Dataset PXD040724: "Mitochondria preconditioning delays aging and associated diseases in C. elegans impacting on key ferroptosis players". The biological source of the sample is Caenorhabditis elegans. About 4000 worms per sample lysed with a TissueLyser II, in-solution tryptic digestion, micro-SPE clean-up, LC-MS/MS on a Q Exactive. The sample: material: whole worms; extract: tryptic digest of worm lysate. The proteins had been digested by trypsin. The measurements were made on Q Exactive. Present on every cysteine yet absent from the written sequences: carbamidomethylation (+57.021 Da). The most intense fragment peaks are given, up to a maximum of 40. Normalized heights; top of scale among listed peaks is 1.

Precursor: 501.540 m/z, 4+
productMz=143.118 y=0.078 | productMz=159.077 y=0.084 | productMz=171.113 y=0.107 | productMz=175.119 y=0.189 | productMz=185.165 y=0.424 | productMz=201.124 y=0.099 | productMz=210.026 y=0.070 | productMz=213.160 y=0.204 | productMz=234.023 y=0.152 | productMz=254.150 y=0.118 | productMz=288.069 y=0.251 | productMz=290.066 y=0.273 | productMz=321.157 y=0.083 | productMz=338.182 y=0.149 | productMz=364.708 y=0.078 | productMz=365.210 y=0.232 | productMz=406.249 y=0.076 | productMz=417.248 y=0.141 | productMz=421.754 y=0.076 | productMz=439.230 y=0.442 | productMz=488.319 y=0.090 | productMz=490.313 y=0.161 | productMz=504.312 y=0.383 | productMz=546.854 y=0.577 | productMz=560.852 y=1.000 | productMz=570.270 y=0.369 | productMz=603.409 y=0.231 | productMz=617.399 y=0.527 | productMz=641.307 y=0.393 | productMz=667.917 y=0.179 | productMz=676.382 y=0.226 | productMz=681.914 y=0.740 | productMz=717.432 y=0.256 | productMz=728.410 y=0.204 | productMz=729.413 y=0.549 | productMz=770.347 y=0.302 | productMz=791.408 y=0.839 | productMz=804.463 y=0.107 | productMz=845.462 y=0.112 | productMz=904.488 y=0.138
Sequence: RVALTNRPVLIEAMTYR, probability 90%
Elemental formula: C88H151N27O24S
Backbone bonds with an ion: 9 of 16
Protein match: 2-oxoisovalerate dehydrogenase subunit alpha, mitochondrial (bckd-1A, O45924)
Protein positions: 299-315
Species: Caenorhabditis elegans
Fragment ions: 560.852 b10(2+); 681.914 b12(2+); 617.399 b11(2+); 439.230 y3; 641.307 y5; 504.312 b9(2+); 570.270 y4; 770.347 y6; 717.432 b13(2+); 175.119 y1; 338.182 y2; 171.113 int(VA); 321.157 y5(2+); 143.118 int(VA-CO); 406.249 b7(2+)
Probable co-eluting peptide: VLDGMLTVR [z=2] - 213.160 b2; 488.319 y4; 676.382 y6; 791.408 y7; 904.488 y8